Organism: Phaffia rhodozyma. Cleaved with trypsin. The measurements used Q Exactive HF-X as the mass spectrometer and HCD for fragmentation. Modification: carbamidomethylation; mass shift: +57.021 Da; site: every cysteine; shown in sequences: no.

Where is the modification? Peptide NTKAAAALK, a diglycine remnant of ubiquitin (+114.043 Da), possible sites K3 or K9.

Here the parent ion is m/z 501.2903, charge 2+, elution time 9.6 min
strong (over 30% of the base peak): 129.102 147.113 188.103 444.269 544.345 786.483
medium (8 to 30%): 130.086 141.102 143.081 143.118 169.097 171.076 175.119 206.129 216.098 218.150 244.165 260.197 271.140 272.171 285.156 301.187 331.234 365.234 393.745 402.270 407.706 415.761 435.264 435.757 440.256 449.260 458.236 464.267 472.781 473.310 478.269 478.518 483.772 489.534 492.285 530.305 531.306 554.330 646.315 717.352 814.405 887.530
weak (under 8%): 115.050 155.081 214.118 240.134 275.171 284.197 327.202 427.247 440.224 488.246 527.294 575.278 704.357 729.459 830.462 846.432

site: K3 | peptide: NTK[GG]AAAALK. The site that agrees with y1 at 147.113, y5 at 473.310 and y6 at 544.345 is K3 and not K9.

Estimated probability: 0.99
Peak annotations:
147.113  y1
260.197  y2
331.234  y3
402.270  y4
473.310  y5
544.345  y6
786.483  y7
393.745  y7++
887.530  y8
444.269  y8++
216.098  b2
458.236  b3
129.102  y1-H2O
130.086  y1-NH3
435.264  y8-H2O++
435.757  y8-NH3++
440.224  b3-H2O
188.103  a2
492.285  prec-H2O++
143.081  internal-AA
214.118  internal-AAA
285.156  internal-AAAA
327.202  internal-AAAL